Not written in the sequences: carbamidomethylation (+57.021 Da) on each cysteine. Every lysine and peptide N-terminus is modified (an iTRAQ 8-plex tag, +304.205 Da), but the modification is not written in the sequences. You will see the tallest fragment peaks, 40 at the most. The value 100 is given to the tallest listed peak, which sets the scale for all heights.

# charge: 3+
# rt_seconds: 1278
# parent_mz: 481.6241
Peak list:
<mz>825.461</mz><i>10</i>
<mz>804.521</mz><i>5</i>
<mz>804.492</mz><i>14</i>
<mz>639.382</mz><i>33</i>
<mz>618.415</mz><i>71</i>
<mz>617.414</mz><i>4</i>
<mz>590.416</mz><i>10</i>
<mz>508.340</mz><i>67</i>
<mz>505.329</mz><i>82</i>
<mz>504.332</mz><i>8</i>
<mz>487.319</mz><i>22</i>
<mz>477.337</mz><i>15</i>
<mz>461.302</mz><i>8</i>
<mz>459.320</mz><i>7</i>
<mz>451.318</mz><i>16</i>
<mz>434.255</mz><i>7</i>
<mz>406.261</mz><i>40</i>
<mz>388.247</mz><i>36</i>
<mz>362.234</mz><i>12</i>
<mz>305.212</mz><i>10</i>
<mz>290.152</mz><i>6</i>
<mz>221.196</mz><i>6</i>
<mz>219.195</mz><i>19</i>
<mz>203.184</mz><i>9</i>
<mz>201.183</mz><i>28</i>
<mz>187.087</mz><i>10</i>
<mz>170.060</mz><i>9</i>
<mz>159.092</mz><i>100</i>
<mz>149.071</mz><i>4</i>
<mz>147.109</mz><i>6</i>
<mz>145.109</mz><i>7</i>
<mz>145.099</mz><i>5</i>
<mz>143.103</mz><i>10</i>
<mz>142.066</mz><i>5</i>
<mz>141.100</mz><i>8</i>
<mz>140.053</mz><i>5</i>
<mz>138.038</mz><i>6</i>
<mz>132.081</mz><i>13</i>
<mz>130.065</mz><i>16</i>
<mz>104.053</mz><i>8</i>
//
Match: TVIWMGK
Posterior probability: 0.99
Modified residues: only the fixed ones
Molecular formula: C53[13C]14H111N15[15N]2O15S
Precursor mass error: -5.0 ppm
Intensity explained: 66%
Cleavages seen: 6 of 6
Fragment ions: 451.318 -> y1 | 508.340 -> y2 | 639.382 -> y3 | 825.461 -> y4 | 406.261 -> b1 | 505.329 -> b2 | 618.415 -> b3 | 804.492 -> b4 | 487.319 -> b2-H2O | 477.337 -> a2 | 590.416 -> a3 | 104.053 -> M immonium | 159.092 -> W immonium | 305.212 -> tag ion

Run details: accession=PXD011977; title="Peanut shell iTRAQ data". The specimen is from Arachis hypogaea. The sample: run type: fraction series; material: shell; extract: high-pH reversed-phase peptide fraction; itraq channels: mixed treatment conditions. Proteins were cut into peptides with trypsin. Instrument used: TripleTOF 5600.